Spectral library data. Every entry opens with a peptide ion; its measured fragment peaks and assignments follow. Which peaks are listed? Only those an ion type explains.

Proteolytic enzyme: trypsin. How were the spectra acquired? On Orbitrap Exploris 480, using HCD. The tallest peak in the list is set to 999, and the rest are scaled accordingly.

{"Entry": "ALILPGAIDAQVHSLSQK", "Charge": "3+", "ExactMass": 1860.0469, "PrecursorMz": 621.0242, "peaks": [[101.071, 94, "imm(Q)"], [110.071, 64, "imm(H)"], [129.102, 287, "y1-18"], [130.087, 94, "y1-17"], [147.113, 195, "y1"], [157.133, 336, "a2"], [185.128, 576, "b2"], [226.118, 231, "internal-PGA"], [258.146, 43, "y2-17"], [298.212, 729, "b3"], [339.204, 93, "internal-LPGA"], [362.202, 92, "y3"], [383.304, 42, "a4"], [411.297, 55, "b4"], [454.226, 139, "internal-PGAID"], [525.265, 48, "internal-PGAIDA"], [562.322, 97, "y5"], [677.355, 131, "y13^2+"], [699.379, 192, "y6"], [716.880, 54, "y14-18^2+"], [717.379, 85, "y14-17^2+"], [725.884, 999, "y14^2+"], [782.425, 209, "y15^2+"], [798.454, 96, "y7"], [838.962, 70, "y16^2+"], [926.506, 62, "y8"], [997.535, 146, "y9"], [1112.570, 232, "y10"], [1225.649, 57, "y11"], [1353.732, 50, "y13"]]}
Confidence: firm, 99%

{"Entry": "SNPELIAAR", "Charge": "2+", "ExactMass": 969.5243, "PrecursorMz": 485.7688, "peaks": [[102.055, 31, "imm(E)"], [112.088, 20, "imm(R-17)"], [157.133, 121, "internal-IA-28"], [158.093, 25, "y1-17"], [174.087, 98, "a2"], [175.119, 191, "y1"], [184.072, 17, "b2-18"], [185.055, 179, "b2-17"], [185.128, 167, "internal-IA"], [199.107, 190, "internal-PE-28"], [202.081, 400, "b2"], [227.102, 391, "internal-PE"], [246.156, 36, "y2"], [271.141, 17, "a3"], [282.110, 45, "b3-17"], [317.192, 206, "y3"], [340.185, 130, "internal-PEL"], [376.229, 45, "y7-18^2+"], [385.231, 594, "y7^2+"], [411.152, 77, "b4-17"], [430.276, 334, "y4"], [453.272, 28, "internal-PELI"], [476.766, 40, "parent-18^2+"], [524.234, 17, "b5-17"], [543.360, 561, "y5"], [654.397, 45, "y6-18"], [672.402, 351, "y6"], [769.454, 999, "y7"]]}
Confidence: firm, 99%

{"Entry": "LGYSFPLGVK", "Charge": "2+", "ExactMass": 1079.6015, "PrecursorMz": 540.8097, "peaks": [[120.081, 533, "imm(F)"], [129.102, 297, "y1-18"], [130.086, 99, "y1-17"], [136.076, 999, "imm(Y)"], [143.118, 93, "a2"], [147.113, 191, "y1"], [171.113, 202, "b2"], [183.149, 69, "internal-PL-28"], [211.144, 54, "internal-PL"], [223.107, 58, "internal-YS-28"], [251.102, 48, "internal-YS"], [268.166, 31, "internal-PLG"], [303.202, 70, "y3"], [308.124, 30, "internal-GYS"], [334.175, 42, "b3"], [367.233, 49, "internal-PLGV"], [416.290, 29, "y4"], [513.338, 449, "y5"], [660.408, 252, "y6"], [729.421, 50, "y7-18"], [747.439, 579, "y7"], [910.503, 242, "y8"], [967.523, 646, "y9"]]}
Confidence: firm, 99%

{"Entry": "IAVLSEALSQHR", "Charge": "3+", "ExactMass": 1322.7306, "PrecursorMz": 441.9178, "peaks": [[101.071, 440, "imm(Q)"], [102.055, 561, "imm(E)"], [110.071, 363, "imm(H)"], [157.133, 990, "a2"], [175.119, 711, "y1"], [185.128, 969, "b2"], [284.197, 182, "b3"], [288.119, 245, "internal-SEA"], [312.181, 160, "y2"], [440.236, 209, "y3"], [464.235, 253, "y8^2+"], [520.777, 204, "y9^2+"], [527.266, 873, "y4"], [570.313, 174, "y10^2+"], [640.352, 557, "y5"], [711.387, 528, "y6"], [840.429, 311, "y7"], [909.458, 94, "y8-18"], [927.461, 999, "y8"], [1040.552, 215, "y9"]]}
Confidence: firm, 99%